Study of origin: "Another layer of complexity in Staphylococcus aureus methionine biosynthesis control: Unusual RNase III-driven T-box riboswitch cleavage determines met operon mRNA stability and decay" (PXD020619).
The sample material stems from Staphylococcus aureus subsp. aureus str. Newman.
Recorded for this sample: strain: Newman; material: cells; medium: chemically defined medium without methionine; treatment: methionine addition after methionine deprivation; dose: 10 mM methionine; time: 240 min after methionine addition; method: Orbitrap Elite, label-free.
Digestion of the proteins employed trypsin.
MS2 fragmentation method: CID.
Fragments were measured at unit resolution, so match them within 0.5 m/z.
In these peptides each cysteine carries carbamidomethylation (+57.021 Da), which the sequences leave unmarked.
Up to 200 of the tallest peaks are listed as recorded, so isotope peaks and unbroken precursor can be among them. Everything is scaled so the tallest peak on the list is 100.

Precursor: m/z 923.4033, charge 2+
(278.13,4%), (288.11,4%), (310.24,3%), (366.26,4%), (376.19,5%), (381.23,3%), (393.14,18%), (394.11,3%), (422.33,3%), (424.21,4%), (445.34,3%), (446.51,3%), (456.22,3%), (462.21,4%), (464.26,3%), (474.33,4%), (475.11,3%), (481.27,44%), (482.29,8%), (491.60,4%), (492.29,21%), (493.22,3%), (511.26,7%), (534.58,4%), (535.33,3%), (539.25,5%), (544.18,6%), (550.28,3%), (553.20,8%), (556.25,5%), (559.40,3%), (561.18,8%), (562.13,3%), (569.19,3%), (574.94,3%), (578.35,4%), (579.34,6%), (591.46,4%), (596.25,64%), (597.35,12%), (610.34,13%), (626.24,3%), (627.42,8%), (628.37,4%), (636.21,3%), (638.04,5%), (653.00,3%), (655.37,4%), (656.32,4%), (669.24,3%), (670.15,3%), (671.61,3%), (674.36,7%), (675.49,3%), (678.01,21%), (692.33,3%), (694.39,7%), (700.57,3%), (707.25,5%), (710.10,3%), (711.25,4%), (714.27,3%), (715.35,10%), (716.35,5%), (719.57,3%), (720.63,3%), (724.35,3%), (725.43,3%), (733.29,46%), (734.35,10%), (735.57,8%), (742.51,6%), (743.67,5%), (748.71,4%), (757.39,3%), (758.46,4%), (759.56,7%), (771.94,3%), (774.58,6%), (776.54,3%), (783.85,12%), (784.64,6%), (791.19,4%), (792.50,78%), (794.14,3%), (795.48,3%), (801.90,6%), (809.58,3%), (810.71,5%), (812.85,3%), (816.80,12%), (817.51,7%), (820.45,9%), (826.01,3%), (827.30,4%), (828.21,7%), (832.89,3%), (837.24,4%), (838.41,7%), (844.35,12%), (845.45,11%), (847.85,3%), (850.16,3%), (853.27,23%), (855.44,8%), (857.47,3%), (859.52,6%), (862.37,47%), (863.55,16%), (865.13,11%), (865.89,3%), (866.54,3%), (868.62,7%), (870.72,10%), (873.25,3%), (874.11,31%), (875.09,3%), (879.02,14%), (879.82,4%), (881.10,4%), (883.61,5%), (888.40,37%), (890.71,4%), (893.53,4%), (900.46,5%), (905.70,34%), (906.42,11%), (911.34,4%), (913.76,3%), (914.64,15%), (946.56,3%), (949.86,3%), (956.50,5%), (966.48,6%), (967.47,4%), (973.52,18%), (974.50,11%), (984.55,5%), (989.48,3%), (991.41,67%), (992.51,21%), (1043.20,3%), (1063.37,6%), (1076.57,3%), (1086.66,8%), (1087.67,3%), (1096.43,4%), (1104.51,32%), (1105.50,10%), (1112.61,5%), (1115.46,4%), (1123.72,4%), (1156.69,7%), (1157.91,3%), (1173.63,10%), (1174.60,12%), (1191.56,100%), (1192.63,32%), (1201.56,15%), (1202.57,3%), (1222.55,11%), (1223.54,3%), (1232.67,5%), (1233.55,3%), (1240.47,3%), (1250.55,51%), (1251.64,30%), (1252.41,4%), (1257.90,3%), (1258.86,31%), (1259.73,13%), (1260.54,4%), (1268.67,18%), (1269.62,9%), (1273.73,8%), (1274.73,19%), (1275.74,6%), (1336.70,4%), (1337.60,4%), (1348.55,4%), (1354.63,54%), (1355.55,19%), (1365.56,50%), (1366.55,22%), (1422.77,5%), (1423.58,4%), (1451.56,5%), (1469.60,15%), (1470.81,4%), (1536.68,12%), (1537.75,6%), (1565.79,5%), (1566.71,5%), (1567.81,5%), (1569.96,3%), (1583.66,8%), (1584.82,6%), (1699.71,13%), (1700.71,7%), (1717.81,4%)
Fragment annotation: 310.24 [y2], 424.21 [y3], 481.27 [y4], 482.29 [y4 13C], 492.29 [b4], 493.22 [b4 13C], 596.25 [y5], 597.35 [y5 13C], 655.37 [b5], 678.01 [y11(2+)], 715.35 [y6-18], 724.35 [b6-18], 733.29 [y6], 734.35 [y6 13C], 792.50 [y13(2+)], 838.41 [b7-17], 844.35 [y7-18], 855.44 [b7], 862.37 [y7], 863.55 [y7 13C], 874.11 [y14(2+)], 914.64 [precursor-18(2+)], 966.48 [b8-18], 991.41 [y8], 992.51 [y8 13C], 1096.43 [b9-17], 1104.51 [y9], 1105.50 [y9 13C], 1174.60 [y10-17], 1191.56 [y10], 1192.63 [y10 13C], 1222.55 [a10], 1250.55 [b10], 1251.64 [b10 13C], 1348.55 [b11-17], 1354.63 [y11], 1355.55 [y11 13C], 1365.56 [b11], 1366.55 [b11 13C], 1469.60 [y12], 1536.68 [b13], 1537.75 [b13 13C], 1583.66 [y13], 1584.82 [y13 13C], 1699.71 [b14], 1700.71 [b14 13C]
Call: VYNDYSIEEHN[Deamidated]GNYK (near certain, 98%)
Error: +3.6 ppm
Matched intensity: 54%
Bonds covered: 14 of 14
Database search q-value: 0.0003
From protein: Uncharacterized lipoprotein SAV2368 (SAV2368, Q99RQ9)
Species: Staphylococcus aureus